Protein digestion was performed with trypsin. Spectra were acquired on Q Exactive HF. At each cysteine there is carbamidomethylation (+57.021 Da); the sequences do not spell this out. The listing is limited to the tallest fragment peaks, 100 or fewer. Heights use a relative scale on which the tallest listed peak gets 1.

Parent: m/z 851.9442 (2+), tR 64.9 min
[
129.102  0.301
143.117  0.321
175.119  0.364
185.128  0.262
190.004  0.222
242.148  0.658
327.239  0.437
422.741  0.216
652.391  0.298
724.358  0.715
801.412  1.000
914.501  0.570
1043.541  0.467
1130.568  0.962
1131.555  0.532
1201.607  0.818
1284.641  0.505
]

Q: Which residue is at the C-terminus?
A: The residue is arginine (R).

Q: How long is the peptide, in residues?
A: Number of residues: 17.

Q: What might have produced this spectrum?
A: LAGIM[Oxidation]ASELGENAALAR
Assignment confidence: 0.99

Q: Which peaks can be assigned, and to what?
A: y8+ (801.412) | y11+ (1130.568) | y12+ (1201.607) | b3+ (242.148) | y9+ (914.501) | y13-CH4SO+ (1284.641) | y10+ (1043.541) | y1+ (175.119) | b2+ (185.128)